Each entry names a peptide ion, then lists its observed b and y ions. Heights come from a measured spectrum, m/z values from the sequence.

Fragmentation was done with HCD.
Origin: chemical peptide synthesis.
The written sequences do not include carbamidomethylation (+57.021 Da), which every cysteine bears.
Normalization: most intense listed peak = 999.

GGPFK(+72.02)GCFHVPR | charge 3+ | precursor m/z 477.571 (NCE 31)
pic 115.050 / 97 [b2]
pic 175.119 / 999 [y1]
pic 186.124 / 57 [y3++]
pic 212.103 / 73 [b3]
pic 254.653 / 40 [y4++]
pic 272.172 / 444 [y2]
pic 308.658 / 19 [b6++]
pic 328.187 / 38 [y5++]
pic 359.171 / 36 [b4]
pic 371.240 / 265 [y3]
pic 388.673 / 132 [b7++]
pic 508.299 / 95 [y4]
pic 559.287 / 63 [b5]
pic 616.309 / 44 [b6]
pic 628.798 / 27 [b11++]
pic 655.367 / 128 [y5]
pic 687.343 / 86 [y11++]
pic 776.340 / 553 [b7]
pic 872.420 / 34 [y7]
pic 923.408 / 7 [b8]

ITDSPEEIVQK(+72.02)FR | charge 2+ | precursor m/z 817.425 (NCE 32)
pic 175.119 / 807 [y1]
pic 215.139 / 782 [b2]
pic 322.187 / 346 [y2]
pic 330.166 / 464 [b3]
pic 417.198 / 318 [b4]
pic 514.251 / 71 [b5]
pic 522.303 / 287 [y3]
pic 609.330 / 667 [y9++]
pic 650.362 / 548 [y4]
pic 652.846 / 28 [y10++]
pic 749.430 / 893 [y5]
pic 772.336 / 135 [b7]
pic 862.515 / 383 [y6]
pic 885.420 / 36 [b8]
pic 984.488 / 39 [b9]
pic 991.557 / 460 [y7]
pic 1120.600 / 350 [y8]
pic 1217.652 / 999 [y9]
pic 1304.684 / 315 [y10]
pic 1419.711 / 424 [y11]

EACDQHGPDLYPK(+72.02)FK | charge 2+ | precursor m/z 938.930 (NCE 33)
pic 147.113 / 155 [y1]
pic 201.087 / 81 [b2]
pic 294.181 / 243 [y2]
pic 494.297 / 114 [y3]
pic 505.685 / 25 [b9++]
pic 591.350 / 999 [y4]
pic 637.332 / 157 [y10++]
pic 754.413 / 138 [y5]
pic 798.284 / 152 [b7]
pic 867.497 / 72 [y6]
pic 1079.577 / 144 [y8]
pic 1136.599 / 289 [y9]
pic 1273.658 / 108 [y10]
pic 1516.743 / 80 [y12]

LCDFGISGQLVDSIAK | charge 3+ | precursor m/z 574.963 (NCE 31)
pic 147.113 / 209 [y1]
pic 218.150 / 152 [y2]
pic 274.122 / 115 [b2]
pic 389.149 / 243 [b3]
pic 418.266 / 55 [y4]
pic 437.256 / 324 [y8++]
pic 533.293 / 273 [y5]
pic 593.239 / 307 [b5]
pic 632.361 / 999 [y6]
pic 706.323 / 140 [b6]
pic 745.445 / 486 [y7]
pic 793.355 / 195 [b7]
pic 850.376 / 47 [b8]
pic 1017.557 / 171 [y10]

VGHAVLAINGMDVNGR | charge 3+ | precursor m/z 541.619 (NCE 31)
pic 175.119 / 78 [y1]
pic 223.130 / 51 [y4++]
pic 232.140 / 76 [y2]
pic 232.634 / 3 [b5++]
pic 280.643 / 14 [y5++]
pic 289.176 / 10 [b6++]
pic 294.156 / 96 [b3]
pic 324.695 / 27 [b7++]
pic 346.183 / 313 [y3]
pic 365.193 / 157 [b4]
pic 374.674 / 10 [y7++]
pic 381.237 / 12 [b8++]
pic 431.695 / 6 [y8++]
pic 438.259 / 24 [b9++]
pic 445.252 / 448 [y4]
pic 464.262 / 244 [b5]
pic 466.769 / 57 [b10++]
pic 532.289 / 399 [b11++]
pic 560.279 / 999 [y5]
pic 577.346 / 224 [b6]
pic 580.298 / 46 [y11++]
pic 639.337 / 12 [b13++]
pic 648.383 / 886 [b7]
pic 665.351 / 9 [y13++]
pic 691.319 / 217 [y6]
pic 724.869 / 9 [b15++]
pic 733.880 / 3 [y14++]
pic 748.341 / 400 [y7]
pic 761.467 / 192 [b8]
pic 862.384 / 360 [y8]
pic 875.510 / 10 [b9]
pic 932.531 / 57 [b10]
pic 975.468 / 23 [y9]
pic 1046.505 / 9 [y10]
pic 1063.572 / 2 [b11]
pic 1178.599 / 1 [b12]